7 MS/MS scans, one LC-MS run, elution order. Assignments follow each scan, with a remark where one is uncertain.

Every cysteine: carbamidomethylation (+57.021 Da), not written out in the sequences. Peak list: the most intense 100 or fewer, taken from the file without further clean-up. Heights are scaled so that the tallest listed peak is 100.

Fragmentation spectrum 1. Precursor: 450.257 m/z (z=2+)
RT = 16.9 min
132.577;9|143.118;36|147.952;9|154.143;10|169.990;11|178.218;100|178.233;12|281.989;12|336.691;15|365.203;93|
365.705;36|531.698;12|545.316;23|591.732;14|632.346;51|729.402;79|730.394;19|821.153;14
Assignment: AVPSQK(+114.04)R (confidence 80%) / something unlisted (confidence 20%)
Ions assigned:
a2+: 143.118
y5++: 365.203
y5++ iso1: 365.705
y3+: 545.316
y4+: 632.346
y5+: 729.402

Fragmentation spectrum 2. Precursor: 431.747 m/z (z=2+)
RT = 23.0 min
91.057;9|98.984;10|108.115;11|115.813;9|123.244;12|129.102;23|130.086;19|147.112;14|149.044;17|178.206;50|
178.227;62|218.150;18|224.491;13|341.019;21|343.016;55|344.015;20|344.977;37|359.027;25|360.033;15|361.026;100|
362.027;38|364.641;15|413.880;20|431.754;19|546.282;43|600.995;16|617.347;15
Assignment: no confident match

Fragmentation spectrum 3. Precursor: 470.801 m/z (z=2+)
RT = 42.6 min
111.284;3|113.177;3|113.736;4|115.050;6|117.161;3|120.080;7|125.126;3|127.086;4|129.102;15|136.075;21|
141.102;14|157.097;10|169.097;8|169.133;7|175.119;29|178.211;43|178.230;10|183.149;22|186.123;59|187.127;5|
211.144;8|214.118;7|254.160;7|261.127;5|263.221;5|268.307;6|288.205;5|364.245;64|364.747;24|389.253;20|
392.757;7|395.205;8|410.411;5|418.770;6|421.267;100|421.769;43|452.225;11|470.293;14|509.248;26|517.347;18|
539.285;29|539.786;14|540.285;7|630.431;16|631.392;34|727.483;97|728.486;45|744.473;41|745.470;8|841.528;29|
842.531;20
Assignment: NVPLKTIR (confidence 95%)
Ions assigned:
y1+: 175.119
a2+: 186.123
a2+ iso1: 187.127
b2+: 214.118
y2+: 288.205
y6++: 364.245
y6++ iso1: 364.747
y3+: 389.253
y4+: 517.347
y5+: 630.431
y6+: 727.483
y6+ iso1: 728.486

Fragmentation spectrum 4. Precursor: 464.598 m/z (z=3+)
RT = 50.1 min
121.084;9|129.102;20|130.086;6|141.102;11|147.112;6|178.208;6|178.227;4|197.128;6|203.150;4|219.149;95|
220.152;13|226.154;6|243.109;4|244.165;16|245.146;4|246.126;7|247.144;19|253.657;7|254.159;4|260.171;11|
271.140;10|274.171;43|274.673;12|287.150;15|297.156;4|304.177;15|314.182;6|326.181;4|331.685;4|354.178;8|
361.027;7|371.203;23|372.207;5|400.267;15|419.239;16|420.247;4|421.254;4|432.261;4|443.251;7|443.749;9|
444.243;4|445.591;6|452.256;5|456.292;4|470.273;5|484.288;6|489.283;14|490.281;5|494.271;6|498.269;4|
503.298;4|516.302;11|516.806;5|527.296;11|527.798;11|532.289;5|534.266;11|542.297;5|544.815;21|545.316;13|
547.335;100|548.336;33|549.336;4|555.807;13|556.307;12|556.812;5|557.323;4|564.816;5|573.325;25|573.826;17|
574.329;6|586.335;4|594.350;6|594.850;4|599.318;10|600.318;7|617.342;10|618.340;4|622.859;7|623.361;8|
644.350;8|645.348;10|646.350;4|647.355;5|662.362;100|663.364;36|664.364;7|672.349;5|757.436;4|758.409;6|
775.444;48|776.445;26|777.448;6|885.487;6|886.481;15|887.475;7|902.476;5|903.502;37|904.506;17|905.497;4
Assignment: unknown

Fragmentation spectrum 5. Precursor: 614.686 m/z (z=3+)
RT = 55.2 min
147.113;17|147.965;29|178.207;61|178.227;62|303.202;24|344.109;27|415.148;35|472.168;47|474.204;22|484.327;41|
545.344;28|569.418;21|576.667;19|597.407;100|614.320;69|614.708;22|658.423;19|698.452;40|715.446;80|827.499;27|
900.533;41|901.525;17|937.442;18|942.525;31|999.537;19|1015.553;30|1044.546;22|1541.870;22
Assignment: unidentified

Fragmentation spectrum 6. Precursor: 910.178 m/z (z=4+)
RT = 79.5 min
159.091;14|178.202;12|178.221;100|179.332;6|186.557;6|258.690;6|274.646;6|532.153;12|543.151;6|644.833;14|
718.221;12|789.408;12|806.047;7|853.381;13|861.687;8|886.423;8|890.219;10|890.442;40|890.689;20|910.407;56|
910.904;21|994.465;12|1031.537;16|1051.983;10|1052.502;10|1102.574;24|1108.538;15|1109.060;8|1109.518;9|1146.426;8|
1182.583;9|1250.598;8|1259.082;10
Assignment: no reliable match

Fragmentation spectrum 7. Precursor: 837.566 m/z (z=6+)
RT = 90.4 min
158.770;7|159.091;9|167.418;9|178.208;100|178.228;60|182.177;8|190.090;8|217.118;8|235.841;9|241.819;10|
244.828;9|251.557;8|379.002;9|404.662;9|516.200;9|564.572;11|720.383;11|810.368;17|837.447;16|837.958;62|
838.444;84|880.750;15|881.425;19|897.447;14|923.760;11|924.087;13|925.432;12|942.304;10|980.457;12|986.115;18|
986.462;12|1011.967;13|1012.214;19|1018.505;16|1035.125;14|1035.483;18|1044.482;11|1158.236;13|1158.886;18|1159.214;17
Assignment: none found

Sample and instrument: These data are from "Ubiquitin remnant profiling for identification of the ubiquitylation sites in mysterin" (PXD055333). Source organism: Homo sapiens. The sample: strain: HEK293T; material: cells; genotype: mysterin ATPase mutant (K2426A/K2775A) overexpression; extract: K-ε-GG ubiquitin remnant peptide enrichment. Proteins were cut into peptides with trypsin. Instrument: Orbitrap Fusion Lumos; fragmentation: HCD.